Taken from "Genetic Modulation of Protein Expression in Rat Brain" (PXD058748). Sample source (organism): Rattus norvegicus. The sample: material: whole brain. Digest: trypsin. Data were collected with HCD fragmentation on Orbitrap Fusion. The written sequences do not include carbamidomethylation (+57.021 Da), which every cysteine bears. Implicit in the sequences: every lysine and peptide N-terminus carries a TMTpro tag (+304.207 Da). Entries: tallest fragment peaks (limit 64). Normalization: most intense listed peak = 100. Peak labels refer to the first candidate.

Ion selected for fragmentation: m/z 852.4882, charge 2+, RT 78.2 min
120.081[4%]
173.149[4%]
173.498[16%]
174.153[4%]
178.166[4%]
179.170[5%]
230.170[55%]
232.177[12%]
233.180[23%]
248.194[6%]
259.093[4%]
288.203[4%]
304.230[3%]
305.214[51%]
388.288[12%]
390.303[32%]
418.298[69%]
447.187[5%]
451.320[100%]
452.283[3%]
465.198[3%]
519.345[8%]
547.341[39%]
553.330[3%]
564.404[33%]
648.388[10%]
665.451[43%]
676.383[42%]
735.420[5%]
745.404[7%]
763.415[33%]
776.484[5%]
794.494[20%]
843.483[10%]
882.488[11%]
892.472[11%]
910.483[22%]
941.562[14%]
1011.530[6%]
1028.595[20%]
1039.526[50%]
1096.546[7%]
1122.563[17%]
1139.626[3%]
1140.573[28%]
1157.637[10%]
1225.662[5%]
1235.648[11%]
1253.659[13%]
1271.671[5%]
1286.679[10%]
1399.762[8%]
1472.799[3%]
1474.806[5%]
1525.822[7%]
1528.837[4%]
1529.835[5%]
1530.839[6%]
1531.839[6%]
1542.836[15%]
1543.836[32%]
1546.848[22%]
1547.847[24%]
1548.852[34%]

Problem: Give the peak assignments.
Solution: 451.320: y1, 418.298: b1, 305.214: whole tag, 1039.526: b6, 665.451: y3, 676.383: b3, 547.341: b2, 564.404: y2, 763.415: b4, 390.303: a1, 1140.573: b7, 910.483: b5, 794.494: y4, 1028.595: y6, 1122.563: b7-H2O, 941.562: y5, 1253.659: b8, 892.472: b5-H2O, 882.488: a5, 1235.648: b8-H2O, 1157.637: y7, 1286.679: y8, 648.388: a3, 843.483: p-H2O++, 519.345: a2, 745.404: b4-H2O, 1011.530: a6, 735.420: a4, 1225.662: a8, 776.484: y4-H2O, 120.081: F immonium, 259.093: internal EE, 465.198: internal SFET, 1139.626: y7-H2O

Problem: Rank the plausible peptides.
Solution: LEESFETLK - high